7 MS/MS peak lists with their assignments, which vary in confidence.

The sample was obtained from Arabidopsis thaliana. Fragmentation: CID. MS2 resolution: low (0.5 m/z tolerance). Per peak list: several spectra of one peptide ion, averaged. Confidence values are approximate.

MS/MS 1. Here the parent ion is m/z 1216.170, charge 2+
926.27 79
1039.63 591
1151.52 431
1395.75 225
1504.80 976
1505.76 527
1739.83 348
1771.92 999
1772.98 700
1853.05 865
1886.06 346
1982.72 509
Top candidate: [iTRAQ8plex]-EILHIQGGQC[Carbamidomethyl]GNQIGAK[iTRAQ8plex]
Confidence: 0.90
Close rivals: n/a
What each peak is:
926.27 79 unassigned
1039.63 591 unassigned
1151.52 431 y_8
1395.75 225 unassigned
1504.80 976 unassigned
1505.76 527 unassigned
1739.83 348 b_13
1771.92 999 y_14
1772.98 700 y_14+i
1853.05 865 b_14
1886.06 346 unassigned
1982.72 509 unassigned

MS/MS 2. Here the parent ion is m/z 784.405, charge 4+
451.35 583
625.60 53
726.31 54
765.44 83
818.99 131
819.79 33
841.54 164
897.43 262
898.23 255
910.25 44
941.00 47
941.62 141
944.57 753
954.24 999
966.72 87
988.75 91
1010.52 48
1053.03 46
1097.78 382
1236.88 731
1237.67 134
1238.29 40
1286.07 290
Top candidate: [iTRAQ8plex]-MVHN[Deamidated]GIEYGDMQLISEAYDVLK[iTRAQ8plex]
Confidence: 0.80
Close rivals: [iTRAQ8plex]-MVHNGIEYGDMQ[Deamidated]LISEAYDVLK[iTRAQ8plex] (0.10)
Localization is not certain.
What each peak is (best match):
451.35 583 y_1
625.60 53 b_8^2
726.31 54 unassigned
765.44 83 unassigned
818.99 131 unassigned
819.79 33 unassigned
841.54 164 unassigned
897.43 262 b_13^2
898.23 255 unassigned
910.25 44 unassigned
941.00 47 unassigned
941.62 141 y_5
944.57 753 unassigned
954.24 999 b_14^2
966.72 87 unassigned
988.75 91 b_15-18^2
1010.52 48 unassigned
1053.03 46 b_16-18^2
1097.78 382 b_17^2
1236.88 731 b_19^2
1237.67 134 unassigned
1238.29 40 unassigned
1286.07 290 b_20^2

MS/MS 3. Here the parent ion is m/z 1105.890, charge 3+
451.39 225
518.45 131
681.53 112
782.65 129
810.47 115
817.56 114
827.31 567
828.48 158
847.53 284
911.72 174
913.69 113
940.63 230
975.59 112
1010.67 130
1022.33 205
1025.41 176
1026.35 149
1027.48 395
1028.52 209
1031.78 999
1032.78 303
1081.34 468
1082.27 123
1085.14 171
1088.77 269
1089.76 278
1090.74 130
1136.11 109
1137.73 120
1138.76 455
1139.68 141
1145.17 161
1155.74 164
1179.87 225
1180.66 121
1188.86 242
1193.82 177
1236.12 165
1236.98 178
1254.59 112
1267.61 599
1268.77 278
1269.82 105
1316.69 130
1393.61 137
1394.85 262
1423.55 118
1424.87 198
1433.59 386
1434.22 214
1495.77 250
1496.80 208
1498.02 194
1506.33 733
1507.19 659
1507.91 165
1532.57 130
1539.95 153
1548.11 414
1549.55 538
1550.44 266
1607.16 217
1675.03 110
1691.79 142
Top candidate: [iTRAQ8plex]-YTFMYQEPMPVEQLVQSLC[Carbamidomethyl]DTK[iTRAQ8plex]
Confidence: 0.99
Close rivals: n/a
What each peak is:
451.39 225 y_1
518.45 131 unassigned
681.53 112 unassigned
782.65 129 unassigned
810.47 115 y_4-17
817.56 114 unassigned
827.31 567 y_4
828.48 158 y_4+i
847.53 284 b_4
911.72 174 unassigned
913.69 113 unassigned
940.63 230 y_5
975.59 112 unassigned
1010.67 130 b_5 or y_6-17
1022.33 205 unassigned
1025.41 176 y_15^2
1026.35 149 unassigned
1027.48 395 y_6
1028.52 209 y_6+i
1031.78 999 b_14^2
1032.78 303 unassigned
1081.34 468 b_15^2
1082.27 123 unassigned
1085.14 171 unassigned
1088.77 269 unassigned
1089.76 278 y_16^2
1090.74 130 unassigned
1136.11 109 b_16-18^2
1137.73 120 y_7-18
1138.76 455 b_6
1139.68 141 b_6+i
1145.17 161 unassigned
1155.74 164 y_7
1179.87 225 b_17-18^2
1180.66 121 unassigned
1188.86 242 b_17^2
1193.82 177 unassigned
1236.12 165 unassigned
1236.98 178 unassigned
1254.59 112 y_8
1267.61 599 b_7
1268.77 278 b_7+i
1269.82 105 unassigned
1316.69 130 unassigned
1393.61 137 unassigned
1394.85 262 unassigned
1423.55 118 unassigned
1424.87 198 y_21^2
1433.59 386 b_21^2
1434.22 214 unassigned
1495.77 250 b_9 or y_10
1496.80 208 unassigned
1498.02 194 unassigned
1506.33 733 unassigned
1507.19 659 unassigned
1507.91 165 unassigned
1532.57 130 unassigned
1539.95 153 unassigned
1548.11 414 unassigned
1549.55 538 unassigned
1550.44 266 unassigned
1607.16 217 unassigned
1675.03 110 unassigned
1691.79 142 b_11

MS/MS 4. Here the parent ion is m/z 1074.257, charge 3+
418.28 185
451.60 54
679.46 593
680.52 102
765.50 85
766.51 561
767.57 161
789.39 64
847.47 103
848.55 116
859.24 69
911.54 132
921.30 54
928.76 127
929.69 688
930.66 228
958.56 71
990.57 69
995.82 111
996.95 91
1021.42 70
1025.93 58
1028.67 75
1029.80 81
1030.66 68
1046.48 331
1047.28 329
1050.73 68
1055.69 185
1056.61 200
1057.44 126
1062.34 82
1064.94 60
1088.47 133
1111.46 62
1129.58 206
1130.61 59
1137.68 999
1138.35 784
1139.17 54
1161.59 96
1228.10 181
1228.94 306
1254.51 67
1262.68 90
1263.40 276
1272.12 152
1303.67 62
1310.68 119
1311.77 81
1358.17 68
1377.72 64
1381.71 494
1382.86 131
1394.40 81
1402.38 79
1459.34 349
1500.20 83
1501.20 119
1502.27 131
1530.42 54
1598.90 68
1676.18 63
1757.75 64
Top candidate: [iTRAQ8plex]-IPDNLPLDGAAPLLC[Carbamidomethyl]AGVTVYSPMK[iTRAQ8plex]
Confidence: 0.90
Close rivals: n/a
What each peak is:
418.28 185 b_1
451.60 54 y_1
679.46 593 y_3
680.52 102 y_3+i
765.50 85 unassigned
766.51 561 y_4
767.57 161 y_4+i
789.39 64 unassigned
847.47 103 unassigned
848.55 116 unassigned
859.24 69 unassigned
911.54 132 y_5-18 or y_14-18^2
921.30 54 unassigned
928.76 127 unassigned
929.69 688 y_5
930.66 228 y_5+i
958.56 71 unassigned
990.57 69 unassigned
995.82 111 unassigned
996.95 91 unassigned
1021.42 70 unassigned
1025.93 58 unassigned
1028.67 75 y_6
1029.80 81 unassigned
1030.66 68 unassigned
1046.48 331 b_18^2
1047.28 329 unassigned
1050.73 68 b_7-17
1055.69 185 unassigned
1056.61 200 unassigned
1057.44 126 unassigned
1062.34 82 unassigned
1064.94 60 unassigned
1088.47 133 b_19-18^2
1111.46 62 unassigned
1129.58 206 y_7
1130.61 59 y_7+i
1137.68 999 b_20-18^2
1138.35 784 unassigned
1139.17 54 unassigned
1161.59 96 unassigned
1228.10 181 b_21^2
1228.94 306 unassigned
1254.51 67 unassigned
1262.68 90 b_22-18^2
1263.40 276 unassigned
1272.12 152 b_22^2
1303.67 62 unassigned
1310.68 119 b_10
1311.77 81 b_10+i
1358.17 68 unassigned
1377.72 64 unassigned
1381.71 494 b_11
1382.86 131 b_11+i
1394.40 81 unassigned
1402.38 79 y_24^2
1459.34 349 unassigned
1500.20 83 unassigned
1501.20 119 unassigned
1502.27 131 unassigned
1530.42 54 unassigned
1598.90 68 unassigned
1676.18 63 unassigned
1757.75 64 unassigned

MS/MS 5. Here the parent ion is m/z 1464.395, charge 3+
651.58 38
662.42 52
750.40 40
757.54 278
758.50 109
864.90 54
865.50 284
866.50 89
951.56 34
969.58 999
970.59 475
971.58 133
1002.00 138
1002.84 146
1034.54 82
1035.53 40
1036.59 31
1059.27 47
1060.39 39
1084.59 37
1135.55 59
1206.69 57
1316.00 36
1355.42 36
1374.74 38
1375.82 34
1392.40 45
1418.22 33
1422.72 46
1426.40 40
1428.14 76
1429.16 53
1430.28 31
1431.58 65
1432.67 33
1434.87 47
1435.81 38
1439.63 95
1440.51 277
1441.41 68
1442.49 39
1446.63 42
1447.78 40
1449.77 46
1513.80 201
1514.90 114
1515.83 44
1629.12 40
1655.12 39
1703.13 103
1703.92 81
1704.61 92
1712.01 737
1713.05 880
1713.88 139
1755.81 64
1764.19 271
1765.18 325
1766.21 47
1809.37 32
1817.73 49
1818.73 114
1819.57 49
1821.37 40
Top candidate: [iTRAQ8plex]-SC[Carbamidomethyl]VVDGNVASVMC[Carbamidomethyl]SYNQVNGK[iTRAQ8plex]PTC[Carbamidomethyl]ADPDLLSGVIR
Confidence: 0.90
Close rivals: n/a
What each peak is:
651.58 38 unassigned
662.42 52 unassigned
750.40 40 b_4
757.54 278 y_7
758.50 109 y_7+i
864.90 54 unassigned
865.50 284 b_5
866.50 89 b_5+i
951.56 34 y_9-18
969.58 999 y_9
970.59 475 y_9+i
971.58 133 unassigned
1002.00 138 y_16^2
1002.84 146 unassigned
1034.54 82 unassigned
1035.53 40 unassigned
1036.59 31 unassigned
1059.27 47 y_17^2
1060.39 39 unassigned
1084.59 37 y_10
1135.55 59 b_8
1206.69 57 b_9
1316.00 36 unassigned
1355.42 36 unassigned
1374.74 38 b_11-18
1375.82 34 b_11-18+i
1392.40 45 unassigned
1418.22 33 unassigned
1422.72 46 unassigned
1426.40 40 unassigned
1428.14 76 unassigned
1429.16 53 unassigned
1430.28 31 unassigned
1431.58 65 unassigned
1432.67 33 unassigned
1434.87 47 y_23^2
1435.81 38 unassigned
1439.63 95 b_21^2
1440.51 277 unassigned
1441.41 68 unassigned
1442.49 39 unassigned
1446.63 42 unassigned
1447.78 40 unassigned
1449.77 46 unassigned
1513.80 201 y_14
1514.90 114 y_14+i
1515.83 44 unassigned
1629.12 40 y_27^2
1655.12 39 unassigned
1703.13 103 unassigned
1703.92 81 unassigned
1704.61 92 unassigned
1712.01 737 b_26^2
1713.05 880 unassigned
1713.88 139 unassigned
1755.81 64 unassigned
1764.19 271 y_30^2
1765.18 325 unassigned
1766.21 47 unassigned
1809.37 32 unassigned
1817.73 49 unassigned
1818.73 114 unassigned
1819.57 49 unassigned
1821.37 40 y_31^2

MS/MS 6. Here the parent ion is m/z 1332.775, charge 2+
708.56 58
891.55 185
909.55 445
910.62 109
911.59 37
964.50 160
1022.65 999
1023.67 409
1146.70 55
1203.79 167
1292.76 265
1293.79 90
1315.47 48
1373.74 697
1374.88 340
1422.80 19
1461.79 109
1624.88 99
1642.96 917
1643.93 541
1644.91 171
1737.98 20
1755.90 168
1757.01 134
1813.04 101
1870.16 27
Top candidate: [iTRAQ8plex]-YNITLLPGDGIGPEVISVAK[iTRAQ8plex]
Confidence: 0.90
Close rivals: n/a
What each peak is:
708.56 58 y_4
891.55 185 b_5-18
909.55 445 b_5
910.62 109 b_5+i
911.59 37 unassigned
964.50 160 unassigned
1022.65 999 b_6
1023.67 409 b_6+i
1146.70 55 y_8
1203.79 167 y_9
1292.76 265 unassigned
1293.79 90 unassigned
1315.47 48 unassigned
1373.74 697 y_11
1374.88 340 y_11+i
1422.80 19 unassigned
1461.79 109 b_11
1624.88 99 y_14-18
1642.96 917 y_14
1643.93 541 y_14+i
1644.91 171 unassigned
1737.98 20 y_15-18
1755.90 168 y_15
1757.01 134 y_15+i
1813.04 101 unassigned
1870.16 27 unassigned

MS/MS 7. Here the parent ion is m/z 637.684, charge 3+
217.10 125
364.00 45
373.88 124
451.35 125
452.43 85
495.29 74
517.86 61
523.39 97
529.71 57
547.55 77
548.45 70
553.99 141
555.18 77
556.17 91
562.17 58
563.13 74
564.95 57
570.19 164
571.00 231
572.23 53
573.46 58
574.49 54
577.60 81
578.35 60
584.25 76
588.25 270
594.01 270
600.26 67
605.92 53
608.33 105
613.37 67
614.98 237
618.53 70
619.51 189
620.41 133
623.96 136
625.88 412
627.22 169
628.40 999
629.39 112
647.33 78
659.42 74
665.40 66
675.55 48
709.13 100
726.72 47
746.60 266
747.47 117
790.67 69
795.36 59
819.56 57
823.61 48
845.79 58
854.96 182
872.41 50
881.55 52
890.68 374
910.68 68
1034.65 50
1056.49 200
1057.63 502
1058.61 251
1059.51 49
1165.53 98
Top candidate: [iTRAQ8plex]-VTAAVPSGASTGIYEAL
Confidence: 0.90
Close rivals: n/a
What each peak is:
217.10 125 unassigned
364.00 45 unassigned
373.88 124 b_5^2
451.35 125 unassigned
452.43 85 unassigned
495.29 74 y_4
517.86 61 unassigned
523.39 97 unassigned
529.71 57 unassigned
547.55 77 unassigned
548.45 70 unassigned
553.99 141 unassigned
555.18 77 unassigned
556.17 91 unassigned
562.17 58 unassigned
563.13 74 unassigned
564.95 57 unassigned
570.19 164 unassigned
571.00 231 unassigned
572.23 53 unassigned
573.46 58 b_10^2
574.49 54 unassigned
577.60 81 unassigned
578.35 60 unassigned
584.25 76 unassigned
588.25 270 unassigned
594.01 270 unassigned
600.26 67 unassigned
605.92 53 unassigned
608.33 105 y_5
613.37 67 unassigned
614.98 237 b_11-18^2
618.53 70 unassigned
619.51 189 unassigned
620.41 133 unassigned
623.96 136 b_11^2
625.88 412 unassigned
627.22 169 unassigned
628.40 999 unassigned
629.39 112 unassigned
647.33 78 unassigned
659.42 74 unassigned
665.40 66 y_6
675.55 48 unassigned
709.13 100 b_13^2
726.72 47 unassigned
746.60 266 b_5
747.47 117 b_5+i
790.67 69 b_14^2
795.36 59 unassigned
819.56 57 unassigned
823.61 48 unassigned
845.79 58 unassigned
854.96 182 b_15^2
872.41 50 unassigned
881.55 52 b_16-18^2
890.68 374 b_16^2
910.68 68 unassigned
1034.65 50 unassigned
1056.49 200 unassigned
1057.63 502 unassigned
1058.61 251 unassigned
1059.51 49 unassigned
1165.53 98 y_12